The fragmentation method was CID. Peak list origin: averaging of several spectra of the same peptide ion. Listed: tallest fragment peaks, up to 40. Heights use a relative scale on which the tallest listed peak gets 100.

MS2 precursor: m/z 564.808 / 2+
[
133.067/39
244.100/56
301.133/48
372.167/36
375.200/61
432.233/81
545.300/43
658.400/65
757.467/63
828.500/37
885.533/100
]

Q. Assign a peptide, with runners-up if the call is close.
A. DQGAVLLGPMK
P(correct): 99%

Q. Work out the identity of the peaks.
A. 244.100: b2; 372.167: b4; 375.200: y3; 432.233: y4; 545.300: y5; 658.400: y6; 757.467: y7; 828.500: y8; 885.533: y9

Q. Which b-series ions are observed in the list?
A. b2 and b4.

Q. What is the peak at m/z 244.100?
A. Peak m/z 244.100 -> b2: the first 2 residues (DQ), charge 1+.

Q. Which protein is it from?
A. Microtubule-associated protein 6 (Map6, Q63560), residues 690 to 700.

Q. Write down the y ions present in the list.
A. y3, y4, y5, y6, y7, y8 and y9.